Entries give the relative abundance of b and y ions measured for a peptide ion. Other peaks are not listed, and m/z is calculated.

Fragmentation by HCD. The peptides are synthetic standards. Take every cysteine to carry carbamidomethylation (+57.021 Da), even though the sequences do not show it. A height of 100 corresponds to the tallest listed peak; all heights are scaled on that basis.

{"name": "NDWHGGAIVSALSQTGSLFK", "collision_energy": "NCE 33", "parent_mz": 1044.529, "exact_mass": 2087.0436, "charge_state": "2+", "peakList": {"147.113": [26, "y1"], "230.077": [19, "b2"], "294.181": [59, "y2"], "407.265": [14, "y3"], "416.156": [38, "b3"], "494.297": [16, "y4"], "551.319": [32, "y5"], "553.215": [58, "b4"], "610.237": [33, "b5"], "652.366": [48, "y6"], "667.258": [31, "b6"], "738.295": [77, "b7"], "780.425": [14, "y7"], "836.954": [70, "y17^2"], "851.379": [67, "b8"], "867.457": [57, "y8"], "929.994": [22, "y18^2"], "950.448": [46, "b9"], "980.541": [24, "y9"], "1037.480": [9, "b10"], "1051.578": [24, "y10"], "1108.517": [21, "b11"], "1138.610": [86, "y11"], "1221.601": [27, "b12"], "1237.679": [72, "y12"], "1308.633": [12, "b13"], "1350.763": [27, "y13"], "1421.800": [15, "y14"], "1436.692": [11, "b14"], "1478.821": [30, "y15"], "1535.843": [100, "y16"], "1672.902": [26, "y17"]}}

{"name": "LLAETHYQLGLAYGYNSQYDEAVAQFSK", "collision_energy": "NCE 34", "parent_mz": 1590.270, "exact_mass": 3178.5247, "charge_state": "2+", "peakList": {"147.113": [11, "y1"], "227.175": [13, "b2"], "234.145": [26, "y2"], "381.213": [68, "y3"], "509.272": [37, "y4"], "580.309": [100, "y5"], "665.362": [44, "b6"], "679.377": [35, "y6"], "750.414": [23, "y7"], "828.425": [87, "b7"], "879.457": [33, "y8"], "956.484": [82, "b8"], "994.484": [23, "y9"], "1069.568": [49, "b9"], "1126.589": [48, "b10"], "1157.547": [21, "y10"], "1239.673": [47, "b11"], "1310.710": [50, "b12"], "1486.681": [23, "y13"]}}

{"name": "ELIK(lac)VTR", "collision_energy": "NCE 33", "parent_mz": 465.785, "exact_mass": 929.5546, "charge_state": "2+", "peakList": {"175.119": [23, "y1"], "243.134": [16, "b2"], "276.167": [30, "y2"], "288.179": [7, "y4^2"], "344.721": [14, "y5^2"], "375.235": [62, "y3"], "401.263": [1, "y6^2"], "556.334": [1, "b4"], "575.351": [100, "y4"], "688.435": [67, "y5"], "801.519": [4, "y6"]}}